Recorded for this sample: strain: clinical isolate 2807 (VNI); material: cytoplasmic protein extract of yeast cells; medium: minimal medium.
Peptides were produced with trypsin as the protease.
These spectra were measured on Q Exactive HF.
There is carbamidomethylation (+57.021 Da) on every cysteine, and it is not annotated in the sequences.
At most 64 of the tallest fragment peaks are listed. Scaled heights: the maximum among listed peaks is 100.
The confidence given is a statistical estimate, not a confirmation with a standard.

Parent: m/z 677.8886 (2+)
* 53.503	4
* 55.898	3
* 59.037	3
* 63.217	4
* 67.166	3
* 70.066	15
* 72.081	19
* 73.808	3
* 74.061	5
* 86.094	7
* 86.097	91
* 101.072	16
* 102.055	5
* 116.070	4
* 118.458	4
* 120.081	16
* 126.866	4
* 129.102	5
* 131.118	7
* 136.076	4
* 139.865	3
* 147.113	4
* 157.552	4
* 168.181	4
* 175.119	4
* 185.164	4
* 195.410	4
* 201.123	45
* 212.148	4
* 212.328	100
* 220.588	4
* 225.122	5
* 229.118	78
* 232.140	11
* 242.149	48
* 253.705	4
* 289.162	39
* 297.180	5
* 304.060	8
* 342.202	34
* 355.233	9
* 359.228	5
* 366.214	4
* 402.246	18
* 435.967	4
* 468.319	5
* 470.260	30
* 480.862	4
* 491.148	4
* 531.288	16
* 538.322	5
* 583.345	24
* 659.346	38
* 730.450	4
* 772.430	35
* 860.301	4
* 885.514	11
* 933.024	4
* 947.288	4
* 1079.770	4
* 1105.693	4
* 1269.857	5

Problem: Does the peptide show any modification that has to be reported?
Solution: Modifications to report: none.

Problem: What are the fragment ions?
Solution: 86.097: imm(L/I), 101.072: imm(Q), 102.055: imm(E), 175.119: y1, 201.123: a2, 229.118: b2, 232.140: y2, 242.149: internal-LQ, 289.162: y3, 342.202: b3, 355.233: internal-ILQ, 402.246: y4, 468.319: internal-ILQL, 470.260: b4, 531.288: y5, 583.345: b5, 659.346: y6, 772.430: y7, 885.514: y8

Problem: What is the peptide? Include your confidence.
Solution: DILQLIQELGGR
Probability correct: 99%